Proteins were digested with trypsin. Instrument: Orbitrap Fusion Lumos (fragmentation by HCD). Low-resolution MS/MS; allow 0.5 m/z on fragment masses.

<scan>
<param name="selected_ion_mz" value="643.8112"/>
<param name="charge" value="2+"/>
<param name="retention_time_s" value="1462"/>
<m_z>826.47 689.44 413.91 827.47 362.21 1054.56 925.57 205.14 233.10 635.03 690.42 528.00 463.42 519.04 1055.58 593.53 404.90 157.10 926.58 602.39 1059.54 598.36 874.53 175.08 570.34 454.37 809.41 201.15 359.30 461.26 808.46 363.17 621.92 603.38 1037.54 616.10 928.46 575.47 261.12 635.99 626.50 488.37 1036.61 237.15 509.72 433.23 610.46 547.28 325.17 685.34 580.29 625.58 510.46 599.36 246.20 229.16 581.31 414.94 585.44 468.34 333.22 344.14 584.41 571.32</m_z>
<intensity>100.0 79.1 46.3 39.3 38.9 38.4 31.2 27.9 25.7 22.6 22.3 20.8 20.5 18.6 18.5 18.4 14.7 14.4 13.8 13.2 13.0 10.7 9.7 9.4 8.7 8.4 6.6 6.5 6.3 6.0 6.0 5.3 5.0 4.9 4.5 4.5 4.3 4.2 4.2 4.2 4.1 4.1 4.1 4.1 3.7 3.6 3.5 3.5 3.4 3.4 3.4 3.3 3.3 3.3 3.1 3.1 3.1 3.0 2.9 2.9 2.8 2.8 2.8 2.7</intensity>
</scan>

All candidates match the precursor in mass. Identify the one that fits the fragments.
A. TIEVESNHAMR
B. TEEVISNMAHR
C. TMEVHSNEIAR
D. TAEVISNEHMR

C
Per candidate, the matched b and y ions number 3 for A, 3 for B, 19 for C and 3 for D.

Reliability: very strong, 99%
Ion assignments:
ion	m/z
y1-H2O	157.10
y1	175.08
a2	205.14
y2-NH3	229.16
b2	233.10
y2	246.20
b3-H2O	344.14
y3	359.30
b3	362.21
b3 M+1	363.17
y7-H2O++	404.90
y7++	413.91
a4	433.23
y8-H2O++	454.37
b4	461.26
y8++	463.42
y4	488.37
y9-H2O++	519.04
y9++	528.00
a5	570.34
b5-H2O	580.29
y5-H2O	584.41
y5-NH3	585.44
y10++	593.53
b5	598.36
b5 M+1	599.36
y5	602.39
y5 M+1	603.38
precursor-H2O++	635.03
b6	685.34
y6	689.44
y6 M+1	690.42
y7-H2O	808.46
y7-NH3	809.41
y7	826.47
y7 M+1	827.47
y8	925.57
y8 M+1	926.58
b8	928.46
y9-H2O	1036.61
y9-NH3	1037.54
y9	1054.56
y9 M+1	1055.58